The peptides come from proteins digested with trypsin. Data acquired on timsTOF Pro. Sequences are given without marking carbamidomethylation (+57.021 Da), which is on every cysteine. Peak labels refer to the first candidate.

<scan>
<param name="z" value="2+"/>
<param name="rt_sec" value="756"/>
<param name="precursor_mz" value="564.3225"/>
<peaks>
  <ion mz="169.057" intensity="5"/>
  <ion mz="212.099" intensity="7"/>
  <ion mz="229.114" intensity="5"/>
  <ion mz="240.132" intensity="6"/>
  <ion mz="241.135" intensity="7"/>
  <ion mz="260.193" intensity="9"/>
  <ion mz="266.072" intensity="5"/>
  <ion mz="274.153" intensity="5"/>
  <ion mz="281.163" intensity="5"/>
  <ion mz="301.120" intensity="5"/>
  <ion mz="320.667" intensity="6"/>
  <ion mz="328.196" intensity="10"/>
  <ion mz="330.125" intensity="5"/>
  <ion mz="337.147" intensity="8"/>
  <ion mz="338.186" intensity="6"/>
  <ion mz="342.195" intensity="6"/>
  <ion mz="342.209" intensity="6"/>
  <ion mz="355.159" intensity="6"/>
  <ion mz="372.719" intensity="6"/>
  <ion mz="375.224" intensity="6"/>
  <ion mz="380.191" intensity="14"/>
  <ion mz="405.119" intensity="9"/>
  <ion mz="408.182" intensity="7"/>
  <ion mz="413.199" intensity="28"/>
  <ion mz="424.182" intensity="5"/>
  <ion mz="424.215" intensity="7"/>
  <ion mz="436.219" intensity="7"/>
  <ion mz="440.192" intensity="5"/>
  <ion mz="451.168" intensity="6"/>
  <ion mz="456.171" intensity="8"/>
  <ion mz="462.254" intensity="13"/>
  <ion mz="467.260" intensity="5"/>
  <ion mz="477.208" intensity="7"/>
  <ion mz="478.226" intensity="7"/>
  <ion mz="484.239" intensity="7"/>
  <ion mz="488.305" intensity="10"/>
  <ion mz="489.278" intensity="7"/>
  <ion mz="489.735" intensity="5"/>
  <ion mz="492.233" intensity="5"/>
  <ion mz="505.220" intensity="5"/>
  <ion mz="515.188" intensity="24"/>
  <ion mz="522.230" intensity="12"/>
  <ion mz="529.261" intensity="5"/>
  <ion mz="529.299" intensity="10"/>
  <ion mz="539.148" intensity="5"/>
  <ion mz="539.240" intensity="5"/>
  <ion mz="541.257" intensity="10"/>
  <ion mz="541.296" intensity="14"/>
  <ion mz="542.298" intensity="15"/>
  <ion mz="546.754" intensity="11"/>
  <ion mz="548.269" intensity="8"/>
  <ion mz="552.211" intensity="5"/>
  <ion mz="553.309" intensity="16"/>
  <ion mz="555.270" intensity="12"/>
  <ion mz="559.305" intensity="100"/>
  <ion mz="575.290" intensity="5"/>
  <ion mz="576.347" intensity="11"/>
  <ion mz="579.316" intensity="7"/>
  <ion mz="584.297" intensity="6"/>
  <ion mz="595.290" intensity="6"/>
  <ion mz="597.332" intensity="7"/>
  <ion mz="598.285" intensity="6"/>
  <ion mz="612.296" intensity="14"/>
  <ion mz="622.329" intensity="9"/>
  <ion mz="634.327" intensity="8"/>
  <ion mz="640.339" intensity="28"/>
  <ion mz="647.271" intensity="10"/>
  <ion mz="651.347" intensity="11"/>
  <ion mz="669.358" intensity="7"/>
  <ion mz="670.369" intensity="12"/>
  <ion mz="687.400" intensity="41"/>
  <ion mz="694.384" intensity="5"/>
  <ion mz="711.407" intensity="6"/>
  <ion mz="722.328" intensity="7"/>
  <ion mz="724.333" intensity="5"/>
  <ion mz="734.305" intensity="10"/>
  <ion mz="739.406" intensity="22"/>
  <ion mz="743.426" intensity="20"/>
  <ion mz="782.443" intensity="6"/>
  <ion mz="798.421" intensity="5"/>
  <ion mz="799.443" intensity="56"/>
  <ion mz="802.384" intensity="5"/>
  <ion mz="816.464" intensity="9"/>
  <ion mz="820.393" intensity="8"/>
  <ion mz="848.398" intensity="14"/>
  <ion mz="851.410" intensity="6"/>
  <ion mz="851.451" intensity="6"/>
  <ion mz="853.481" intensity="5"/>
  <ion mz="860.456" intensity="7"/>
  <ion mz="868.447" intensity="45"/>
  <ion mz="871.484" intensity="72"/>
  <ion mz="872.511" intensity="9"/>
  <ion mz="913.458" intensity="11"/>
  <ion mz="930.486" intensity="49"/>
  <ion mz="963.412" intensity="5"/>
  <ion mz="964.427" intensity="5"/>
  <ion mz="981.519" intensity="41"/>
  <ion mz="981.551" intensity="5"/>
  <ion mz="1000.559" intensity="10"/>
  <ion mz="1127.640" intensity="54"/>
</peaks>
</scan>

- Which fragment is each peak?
  240.13 -> b2-NH3; 260.19 -> y2; 328.20 -> b3; 484.24 -> internal-PASVE; 488.31 -> y4; 553.31 -> b6; 622.33 -> b7-H2O; 640.34 -> b7; 711.41 -> a8; 739.41 -> b8; 743.43 -> y7; 782.44 -> y8-H2O; 853.48 -> y9-H2O; 868.45 -> b9; 871.48 -> y9; 1127.64 -> p

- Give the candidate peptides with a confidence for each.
  KQAGPASVELK 0.99

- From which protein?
  Protein disulfide-isomerase (LOC113043347, A0A6P6JDW2, Carassius auratus), residues 120 to 130 (not unique: other genes encoding it, 22).

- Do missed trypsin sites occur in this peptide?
  n = 1; after K1.